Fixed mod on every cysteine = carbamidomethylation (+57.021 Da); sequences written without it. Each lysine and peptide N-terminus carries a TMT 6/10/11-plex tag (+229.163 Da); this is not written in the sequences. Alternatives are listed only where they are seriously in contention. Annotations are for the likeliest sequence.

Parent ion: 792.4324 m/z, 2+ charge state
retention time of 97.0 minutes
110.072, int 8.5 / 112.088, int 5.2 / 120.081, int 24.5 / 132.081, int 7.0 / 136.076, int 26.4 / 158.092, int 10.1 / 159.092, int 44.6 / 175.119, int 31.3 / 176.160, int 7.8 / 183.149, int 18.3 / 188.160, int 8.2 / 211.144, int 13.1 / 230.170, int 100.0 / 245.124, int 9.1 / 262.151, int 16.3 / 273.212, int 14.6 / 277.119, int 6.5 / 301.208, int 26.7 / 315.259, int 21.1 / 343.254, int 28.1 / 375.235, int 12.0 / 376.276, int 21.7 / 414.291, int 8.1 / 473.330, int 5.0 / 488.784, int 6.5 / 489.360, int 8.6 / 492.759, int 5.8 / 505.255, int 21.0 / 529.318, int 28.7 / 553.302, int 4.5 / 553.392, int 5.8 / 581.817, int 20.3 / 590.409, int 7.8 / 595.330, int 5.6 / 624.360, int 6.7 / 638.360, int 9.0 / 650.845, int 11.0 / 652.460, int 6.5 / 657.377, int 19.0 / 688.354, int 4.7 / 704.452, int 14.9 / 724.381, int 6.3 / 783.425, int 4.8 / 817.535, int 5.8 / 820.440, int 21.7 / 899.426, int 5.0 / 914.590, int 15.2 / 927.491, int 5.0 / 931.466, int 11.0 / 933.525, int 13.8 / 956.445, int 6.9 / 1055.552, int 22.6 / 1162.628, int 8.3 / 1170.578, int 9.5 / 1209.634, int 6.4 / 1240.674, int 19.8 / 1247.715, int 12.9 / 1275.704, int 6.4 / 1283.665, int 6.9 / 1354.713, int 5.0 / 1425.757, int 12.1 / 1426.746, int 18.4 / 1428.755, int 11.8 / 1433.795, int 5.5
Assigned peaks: immonium R-NH3 = 112.088; immonium F = 120.081; immonium Y = 136.076; y1-NH3 = 158.092; y1 = 175.119; cleaved tag = 230.170; y2-NH3 = 245.124; y2 = 262.151; a1 = 273.212; b1 = 301.208; y3 = 375.235; b2 = 414.291; b3 = 529.318; b4 = 657.377; prec-H2O++ = 783.425; b5 = 820.440; y7 = 927.491; b6 = 933.525; y8 = 1055.552; y9 = 1170.578; b8 = 1209.634; y10 = 1283.665
Candidate: AIDQYIFELSR
Conf.: high
Modified residues: only the fixed ones
Calculated monoisotopic mass: 1582.8558 Da
Bonds covered: 9 of 10
Observed mass: 1582.850 Da
Order taken from the database: F7-E8
Probably co-isolated: RFTCPLTGIWPINTLK, 3+, precursor 792.46. Ions: y1 = 376.276; y2 = 489.360; y3 = 590.409; y4 = 704.452; y5 = 817.535; y6 = 914.590; b8 = 1162.628; b9 = 1275.704

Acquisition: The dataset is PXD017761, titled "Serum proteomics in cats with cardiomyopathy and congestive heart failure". The sample material stems from Felis catus. Recorded for this sample: material: serum. Peptides were produced with trypsin as the protease. Recorded on Q Exactive.